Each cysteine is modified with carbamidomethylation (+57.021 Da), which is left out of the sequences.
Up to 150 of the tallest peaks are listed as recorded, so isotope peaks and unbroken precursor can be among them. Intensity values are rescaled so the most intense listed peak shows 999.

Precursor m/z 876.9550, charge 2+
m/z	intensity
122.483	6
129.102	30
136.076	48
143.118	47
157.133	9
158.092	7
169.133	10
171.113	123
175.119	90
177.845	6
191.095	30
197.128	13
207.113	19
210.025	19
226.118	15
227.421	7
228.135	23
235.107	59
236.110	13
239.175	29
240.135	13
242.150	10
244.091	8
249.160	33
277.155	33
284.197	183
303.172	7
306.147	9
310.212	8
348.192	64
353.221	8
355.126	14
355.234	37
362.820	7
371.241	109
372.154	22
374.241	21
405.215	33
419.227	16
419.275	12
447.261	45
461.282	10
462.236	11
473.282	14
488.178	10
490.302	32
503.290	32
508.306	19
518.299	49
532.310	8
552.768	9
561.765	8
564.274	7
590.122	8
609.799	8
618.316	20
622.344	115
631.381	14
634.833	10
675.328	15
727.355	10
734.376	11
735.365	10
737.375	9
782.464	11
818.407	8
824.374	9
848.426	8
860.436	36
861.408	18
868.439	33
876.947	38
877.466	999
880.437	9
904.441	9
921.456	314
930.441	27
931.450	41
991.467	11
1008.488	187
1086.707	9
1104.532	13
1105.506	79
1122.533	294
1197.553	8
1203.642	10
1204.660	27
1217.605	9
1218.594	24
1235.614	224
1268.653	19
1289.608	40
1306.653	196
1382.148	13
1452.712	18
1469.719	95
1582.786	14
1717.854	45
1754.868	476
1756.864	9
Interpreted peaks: imm Y 136.076, a2 143.118, y1-NH3 158.092, internal-PV-CO 169.133, b2 171.113, y1 175.119, internal-PV 197.128, internal-YA-CO 207.113, internal-LN 228.135, internal-YA 235.107, internal-YA+i 236.110, internal-LY-CO 249.160, internal-LY 277.155, b3 284.197, internal-LYA 348.192, y3 371.241, b4 447.261, internal-YALN 462.236, a5 490.302, y4 508.306, b5 518.299, y10-H2O²⁺ 552.768, y10²⁺ 561.765, y11-NH3²⁺ 609.799, y11²⁺ 618.316, y5 622.344, b6 631.381, y13²⁺ 735.365, y6 737.375, prec-NH3²⁺ 868.439, y8 921.456, y9-NH3 991.467, y9 1008.488, y10-NH3 1105.506, y10 1122.533, y11-H2O 1217.605, y11-NH3 1218.594, y11 1235.614, y12 1306.653, y13 1469.719
Candidate sequences:
1) AVLYALNSPSDNHPVR | 99%
Formula: C77H121N23O24
Calculated mass: 1751.8955 Da
Organism: Streptomyces rimosus
Order not shown by the fragments: A1-V2, P9-S10, P14-V15

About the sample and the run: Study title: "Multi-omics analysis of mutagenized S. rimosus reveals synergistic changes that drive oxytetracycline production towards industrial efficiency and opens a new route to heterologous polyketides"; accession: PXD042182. The sample material stems from Streptomyces rimosus subsp. rimosus. Recorded for this sample: material: cells. For digestion, trypsin was used. Data acquired on Q Exactive HF. Note that fragments of known charge are reported as if singly charged.